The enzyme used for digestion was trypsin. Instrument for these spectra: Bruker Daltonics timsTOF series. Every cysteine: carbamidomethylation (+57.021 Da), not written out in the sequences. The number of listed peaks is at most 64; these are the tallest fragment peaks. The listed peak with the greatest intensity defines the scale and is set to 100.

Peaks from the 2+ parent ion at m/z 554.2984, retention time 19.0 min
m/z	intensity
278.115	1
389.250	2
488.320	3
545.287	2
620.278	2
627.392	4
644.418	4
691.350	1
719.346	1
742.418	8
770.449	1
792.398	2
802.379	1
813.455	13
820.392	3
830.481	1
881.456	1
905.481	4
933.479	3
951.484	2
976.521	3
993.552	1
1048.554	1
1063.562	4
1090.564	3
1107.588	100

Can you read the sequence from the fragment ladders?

Precursor m/z = 554.2984, charge = 2+, neutral mass = 1106.582 Da.

Reading from the C-terminal end, the y series starts at water plus a proton (19.018):
y? 389.250: +370.232 = residues not identified by this step
y? 488.320: +99.070 = V
y? 644.418: +156.098 = R
y? 830.481: +186.063 = a gap consistent with W, or A + D, or E + G
y? 993.552: +163.071 = Y
What remains between the final y ion and the whole peptide (MH+)? 114.04 = tentatively N, or G + G

b series (read from the N-terminus; start 1.007, a proton):
b? 278.115: +277.108 = a gap consistent with N + Y
b? 620.278: +342.163 = a gap consistent with R + W
b? 719.346: +99.068 = V
b? 820.392: +101.046 = T
b? 933.479: +113.087 = L/I
Subtracting water and the last b ion from MH+: 156.10 = R

Partial sequence: [114.04]Y[186.063]RVTLR. Read L as L or I.

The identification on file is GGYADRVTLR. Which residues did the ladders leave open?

The gap of 114.04 is GG, calculated 114.043.
The gap of 186.063 is AD, calculated 186.064.
Calculated mass 1106.583 Da; observed 1106.582 Da.

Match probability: 99%
Ions assigned: 278.115: b3; 389.250: y3; 488.320: y4; 545.287: parent-H2O(2+); 620.278: b6; 627.392: y5-NH3; 644.418: y5; 691.350: a7; 719.346: b7; 742.418: y6-NH3; 792.398: a8; 802.379: b8-H2O; 813.455: y7-NH3; 820.392: b8; 830.481: y7; 905.481: a9; 933.479: b9; 976.521: y8-NH3; 993.552: y8; 1107.588: parent